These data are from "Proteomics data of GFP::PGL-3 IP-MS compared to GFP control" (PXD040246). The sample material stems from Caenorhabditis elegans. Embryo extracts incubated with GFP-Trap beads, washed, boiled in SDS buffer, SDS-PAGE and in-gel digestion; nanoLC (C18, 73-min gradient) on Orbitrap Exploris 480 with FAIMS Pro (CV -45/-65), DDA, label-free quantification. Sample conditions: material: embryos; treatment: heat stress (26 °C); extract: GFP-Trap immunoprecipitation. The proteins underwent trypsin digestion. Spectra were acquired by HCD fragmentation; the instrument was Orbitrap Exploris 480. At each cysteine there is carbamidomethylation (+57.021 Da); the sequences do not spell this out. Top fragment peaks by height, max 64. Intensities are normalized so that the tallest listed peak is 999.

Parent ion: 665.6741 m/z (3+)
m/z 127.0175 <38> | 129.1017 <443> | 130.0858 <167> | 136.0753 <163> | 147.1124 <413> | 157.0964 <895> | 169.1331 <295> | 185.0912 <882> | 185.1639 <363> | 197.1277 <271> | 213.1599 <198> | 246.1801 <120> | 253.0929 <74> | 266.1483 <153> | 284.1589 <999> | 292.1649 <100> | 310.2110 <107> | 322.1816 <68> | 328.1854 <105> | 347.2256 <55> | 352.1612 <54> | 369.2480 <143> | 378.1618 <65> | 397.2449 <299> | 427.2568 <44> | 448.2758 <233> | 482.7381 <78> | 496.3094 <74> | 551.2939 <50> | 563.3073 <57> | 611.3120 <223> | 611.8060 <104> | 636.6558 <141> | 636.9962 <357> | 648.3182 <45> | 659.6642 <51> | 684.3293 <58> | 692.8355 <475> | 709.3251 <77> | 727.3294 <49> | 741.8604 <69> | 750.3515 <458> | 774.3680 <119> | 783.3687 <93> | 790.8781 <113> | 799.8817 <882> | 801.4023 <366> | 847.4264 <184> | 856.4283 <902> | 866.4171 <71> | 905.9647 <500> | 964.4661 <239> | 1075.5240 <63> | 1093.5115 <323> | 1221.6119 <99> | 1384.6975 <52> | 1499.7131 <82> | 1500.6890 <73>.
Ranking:
1. SPVIVDYKEYHTDTTVK (0.99)
Chemical formula: C90H139N21O30
Calculated mass: 1993.9997 Da
Matched intensity: 91%
Bond coverage: 15 of 16
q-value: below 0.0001
Stretches of unproven order: H11-T12
Annotated peaks: [(129.1017, "y1-H2O"), (130.0858, "y1-NH3"), (136.0753, "immonium Y"), (147.1124, "y1"), (157.0964, "a2"), (169.1331, "PV-CO internal"), (185.0912, "b2"), (185.1639, "VI-CO internal"), (197.1277, "PV internal"), (213.1599, "VI internal"), (246.1801, "y2"), (266.1483, "b3-H2O"), (284.1589, "b3"), (292.1649, "YK internal"), (310.2110, "PVI internal"), (328.1854, "IVD internal"), (347.2256, "y3"), (369.2480, "a4"), (378.1618, "VDY internal"), (397.2449, "b4"), (427.2568, "VIVD internal"), (448.2758, "y4"), (482.7381, "y8++"), (496.3094, "b5"), (563.3073, "y5"), (611.3120, "y10++"), (636.6558, "y16+++"), (659.6642, "prec-H2O+++"), (684.3293, "y11-NH3++"), (692.8355, "y11++"), (750.3515, "y12++"), (774.3680, "b13++"), (790.8781, "y13-H2O++"), (799.8817, "y13++"), (801.4023, "y7"), (847.4264, "y14-H2O++"), (856.4283, "y14++"), (866.4171, "b15-H2O++"), (905.9647, "y15++"), (964.4661, "y8"), (1075.5240, "y9-H2O"), (1093.5115, "y9"), (1221.6119, "y10"), (1384.6975, "y11"), (1499.7131, "y12")]